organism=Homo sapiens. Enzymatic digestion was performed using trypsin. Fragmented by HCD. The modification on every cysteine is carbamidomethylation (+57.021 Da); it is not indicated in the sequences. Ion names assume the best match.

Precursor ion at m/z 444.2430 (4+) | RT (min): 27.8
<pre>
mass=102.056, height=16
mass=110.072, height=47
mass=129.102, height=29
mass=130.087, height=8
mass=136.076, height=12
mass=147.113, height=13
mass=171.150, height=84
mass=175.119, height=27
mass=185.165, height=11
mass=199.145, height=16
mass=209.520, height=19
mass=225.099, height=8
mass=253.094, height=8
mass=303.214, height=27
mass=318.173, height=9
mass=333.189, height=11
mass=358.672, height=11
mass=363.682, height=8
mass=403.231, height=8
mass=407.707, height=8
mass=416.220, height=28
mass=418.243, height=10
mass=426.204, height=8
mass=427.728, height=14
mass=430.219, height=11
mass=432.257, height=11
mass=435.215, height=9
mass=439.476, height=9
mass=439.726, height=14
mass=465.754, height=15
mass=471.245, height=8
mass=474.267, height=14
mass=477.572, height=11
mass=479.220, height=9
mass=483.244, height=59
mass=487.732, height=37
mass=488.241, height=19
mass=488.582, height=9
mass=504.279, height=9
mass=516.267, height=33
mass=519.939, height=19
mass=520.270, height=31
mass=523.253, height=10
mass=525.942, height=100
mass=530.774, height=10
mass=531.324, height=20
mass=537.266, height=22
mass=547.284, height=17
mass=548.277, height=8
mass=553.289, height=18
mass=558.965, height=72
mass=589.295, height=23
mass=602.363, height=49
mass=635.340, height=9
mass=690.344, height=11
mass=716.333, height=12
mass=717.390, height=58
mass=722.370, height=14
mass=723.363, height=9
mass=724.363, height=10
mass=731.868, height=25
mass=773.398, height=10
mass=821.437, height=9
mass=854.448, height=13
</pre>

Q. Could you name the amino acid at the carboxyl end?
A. It is lysine (K).

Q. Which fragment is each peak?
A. 147.113 is y1 +K, 303.214 is y2 +R, 418.243 is y3 +D, 531.324 is y4 +L, 602.363 is y5 +A, 717.390 is y6 +D, 854.448 is y7 +H, 427.728 is y7(2+), 471.245 is y8(2+) +S, 731.868 is y12(2+), 525.942 is y13(3+) +L, 558.965 is y14(3+) +V, 199.145 is b2 +VV, 129.102 is y1-H2O, 130.087 is y1-NH3, 171.150 is a2, 225.099 is internal SH, 253.094 is internal HD, 110.072 is immonium H

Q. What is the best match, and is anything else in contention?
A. VVLNRHNSHDALDRK
Match confidence: firm, 99%

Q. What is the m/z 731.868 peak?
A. The ion y12(2+) accounts for m/z 731.868: the last 12 residues (NRHNSHDALDRK), charge 2+.